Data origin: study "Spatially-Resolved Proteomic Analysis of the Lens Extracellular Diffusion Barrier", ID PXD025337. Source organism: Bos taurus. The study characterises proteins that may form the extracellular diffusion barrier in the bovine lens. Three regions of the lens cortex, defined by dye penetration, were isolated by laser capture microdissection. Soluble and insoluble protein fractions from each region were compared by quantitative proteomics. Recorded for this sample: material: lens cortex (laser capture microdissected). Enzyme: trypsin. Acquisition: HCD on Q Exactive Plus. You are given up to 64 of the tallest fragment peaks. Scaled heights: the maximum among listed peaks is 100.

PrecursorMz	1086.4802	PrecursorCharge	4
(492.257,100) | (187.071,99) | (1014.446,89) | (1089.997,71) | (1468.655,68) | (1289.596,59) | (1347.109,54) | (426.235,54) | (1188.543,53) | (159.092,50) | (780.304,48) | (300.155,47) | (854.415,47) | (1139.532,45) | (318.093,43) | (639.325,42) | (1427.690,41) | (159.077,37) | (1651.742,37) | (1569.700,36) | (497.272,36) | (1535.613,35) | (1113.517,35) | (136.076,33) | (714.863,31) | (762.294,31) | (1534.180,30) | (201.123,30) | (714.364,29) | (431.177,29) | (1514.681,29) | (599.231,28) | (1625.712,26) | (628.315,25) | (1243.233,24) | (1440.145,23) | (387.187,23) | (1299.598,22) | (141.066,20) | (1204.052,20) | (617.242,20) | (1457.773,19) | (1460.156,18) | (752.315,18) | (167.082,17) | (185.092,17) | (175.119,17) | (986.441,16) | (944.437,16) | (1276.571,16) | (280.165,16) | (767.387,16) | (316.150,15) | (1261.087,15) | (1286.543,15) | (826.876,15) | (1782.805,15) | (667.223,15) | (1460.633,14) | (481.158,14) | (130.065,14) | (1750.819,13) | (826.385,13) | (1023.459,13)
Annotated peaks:
136.08 imm. Y
159.08 a2
159.09 imm. W
167.08 int. PS-H2O
175.12 y1
185.09 int. PS
187.07 b2
201.12 int. LS
300.16 b3
316.15 int. LSD
318.09 int. SDD
387.19 b4
426.24 int. PSLQ
431.18 int. LSDD
481.16 int. SDDY
492.26 y4
497.27 int. PSLQA
599.23 b6-H2O
617.24 b6
628.32 int. PSLQAM
639.33 y5
752.32 a7
762.29 b7-H2O
767.39 y6
780.30 b7
826.39 y14 2+
854.42 y7
944.44 y16 2+
1014.45 y8
1090.00 y19 2+
1113.52 y9
1139.53 y20 2+
1188.54 y32 3+
1204.05 y21 2+
1261.09 y22 2+
1276.57 b12
1289.60 y23 2+
1299.60 y10
1347.11 y24 2+
1440.15 y25 2+
1460.16 y26-NH3 2+
1468.66 y26 2+
1514.68 y13
1534.18 y27 2+
1569.70 y28 2+
1651.74 y14
1750.82 y15
Proposed peptide: GELSDDYPSLQAMGWDGNEVGSFHVHSGAWVC(cam)SQFPGYR
ID confidence: confident, 99%
Elemental formula: C192H268N52O61S2; Theoretical neutral mass: 4341.8909 Da; Precursor error: +0.2 ppm; Bond coverage: 27 of 38; Source protein: Beta-crystallin A4 (CRYBA4, P11842); Location: 134-172; Organism: Bos taurus